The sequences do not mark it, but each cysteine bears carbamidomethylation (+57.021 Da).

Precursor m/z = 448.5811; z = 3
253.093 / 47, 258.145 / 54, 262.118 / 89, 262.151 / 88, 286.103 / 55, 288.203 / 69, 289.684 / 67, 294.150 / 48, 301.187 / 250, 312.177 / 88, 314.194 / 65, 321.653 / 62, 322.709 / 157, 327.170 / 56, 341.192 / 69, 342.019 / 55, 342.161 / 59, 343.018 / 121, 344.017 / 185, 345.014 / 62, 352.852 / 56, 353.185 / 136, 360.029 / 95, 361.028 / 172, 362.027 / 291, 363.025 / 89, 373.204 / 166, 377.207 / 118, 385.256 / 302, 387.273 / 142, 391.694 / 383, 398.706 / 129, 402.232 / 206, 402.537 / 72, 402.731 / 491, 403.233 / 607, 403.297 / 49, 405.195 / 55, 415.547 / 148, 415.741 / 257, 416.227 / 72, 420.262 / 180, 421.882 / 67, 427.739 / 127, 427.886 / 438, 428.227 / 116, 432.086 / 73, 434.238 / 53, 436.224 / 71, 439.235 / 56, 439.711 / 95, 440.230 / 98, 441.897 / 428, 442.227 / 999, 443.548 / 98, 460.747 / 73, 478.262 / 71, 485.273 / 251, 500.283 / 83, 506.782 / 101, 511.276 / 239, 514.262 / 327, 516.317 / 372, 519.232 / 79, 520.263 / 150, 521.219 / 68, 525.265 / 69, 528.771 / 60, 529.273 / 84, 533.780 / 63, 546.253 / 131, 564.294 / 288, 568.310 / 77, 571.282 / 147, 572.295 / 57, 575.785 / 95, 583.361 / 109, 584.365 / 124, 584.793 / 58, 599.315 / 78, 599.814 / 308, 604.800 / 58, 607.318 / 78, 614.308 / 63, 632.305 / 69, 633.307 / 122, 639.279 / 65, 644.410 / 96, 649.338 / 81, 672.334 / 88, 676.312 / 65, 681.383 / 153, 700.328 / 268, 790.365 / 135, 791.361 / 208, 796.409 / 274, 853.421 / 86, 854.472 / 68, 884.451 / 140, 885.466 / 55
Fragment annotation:
mz,ion
288.203,y2 +LR
387.273,y3 +V
516.317,y4 +E
644.410,y5 +K
322.709,y5(2+)
415.741,y7(2+) +GE
514.262,b4
571.282,b5 +G
700.328,b6 +E
528.771,b9(2+) +KEV
314.194,y5-NH3(2+)
520.263,b9-NH3(2+)
672.334,a6
Possible sequences:
  RIEDGEKEVLR - good
Theoretical neutral mass: 1342.7205 Da
Mass error: +0.7 ppm
Bond coverage: 6 of 10

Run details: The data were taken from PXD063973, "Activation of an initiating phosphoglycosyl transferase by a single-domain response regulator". The biological source of the sample is Myxococcus xanthus DK 1622. Sample details: strain: DK1622 background; material: cells. The peptides come from proteins digested with trypsin. Data were collected with HCD fragmentation on Orbitrap Exploris 480.